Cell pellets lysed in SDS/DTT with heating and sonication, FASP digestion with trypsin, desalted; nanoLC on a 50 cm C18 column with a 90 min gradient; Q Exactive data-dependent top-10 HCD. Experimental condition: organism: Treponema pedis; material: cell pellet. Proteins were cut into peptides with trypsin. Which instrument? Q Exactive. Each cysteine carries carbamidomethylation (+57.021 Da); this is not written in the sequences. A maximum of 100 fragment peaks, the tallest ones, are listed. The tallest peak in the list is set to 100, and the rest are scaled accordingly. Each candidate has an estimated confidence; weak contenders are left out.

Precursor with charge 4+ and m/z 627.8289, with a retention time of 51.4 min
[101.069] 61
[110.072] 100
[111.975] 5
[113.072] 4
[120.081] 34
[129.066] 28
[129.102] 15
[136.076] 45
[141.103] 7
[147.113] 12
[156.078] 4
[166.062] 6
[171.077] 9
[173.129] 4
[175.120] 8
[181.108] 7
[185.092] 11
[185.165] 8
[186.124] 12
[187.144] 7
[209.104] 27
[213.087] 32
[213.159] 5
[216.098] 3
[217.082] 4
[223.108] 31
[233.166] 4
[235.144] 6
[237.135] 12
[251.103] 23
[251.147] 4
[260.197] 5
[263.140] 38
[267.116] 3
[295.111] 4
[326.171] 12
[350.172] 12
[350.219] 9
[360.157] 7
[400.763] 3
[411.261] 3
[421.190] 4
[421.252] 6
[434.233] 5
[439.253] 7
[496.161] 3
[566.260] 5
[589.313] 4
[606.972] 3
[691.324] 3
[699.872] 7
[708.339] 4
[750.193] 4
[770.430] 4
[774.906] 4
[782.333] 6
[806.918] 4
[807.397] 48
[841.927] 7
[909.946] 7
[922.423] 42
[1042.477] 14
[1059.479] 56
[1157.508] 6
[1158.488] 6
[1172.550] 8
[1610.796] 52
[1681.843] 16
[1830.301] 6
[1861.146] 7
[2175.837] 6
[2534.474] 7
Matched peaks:
y1: 175.120
y4: 434.233
y8: 807.397
y9: 922.423
y10: 1059.479
y11: 1172.550
y13^2: 699.872
y15: 1610.796
y16: 1681.843
y17^2: 909.946
y17^3: 606.972
b2: 129.066
b3: 216.098
a2: 101.069
int(HA-CO): 181.108
int(PD-CO): 185.092
int(VL-CO): 185.165
int(HA): 209.104
int(PD): 213.087
int(VL): 213.159
int(SY-CO): 223.108
int(YV-CO): 235.144
int(VH): 237.135
int(SY): 251.103
int(YV): 263.140
int(PDL): 326.171
int(SYV): 350.172
int(LVH): 350.219
int(LVHA): 421.252
int(PDLL): 439.253
Imm-H: 110.072
Imm-Y: 136.076
Rank 1: GASYVLVHAPDLLLHN[+0.9840]GSTQTGTR (confidence 99%)
Molecular formula: C109H174N32O36
Calculated mass: 2507.2769 Da
Precursor mass error: +3.8 ppm
Share of listed intensity explained: 74%
Cleavages seen: 12 of 23
Protein match: Glycine reductase complex protein GrdC (grdC, S6A7X5)
Precursor neutral mass: 2507.286 Da
Residues the ladder does not order: G1-A2, Y4-V7, P10-D11, G17-Q20, T21-T23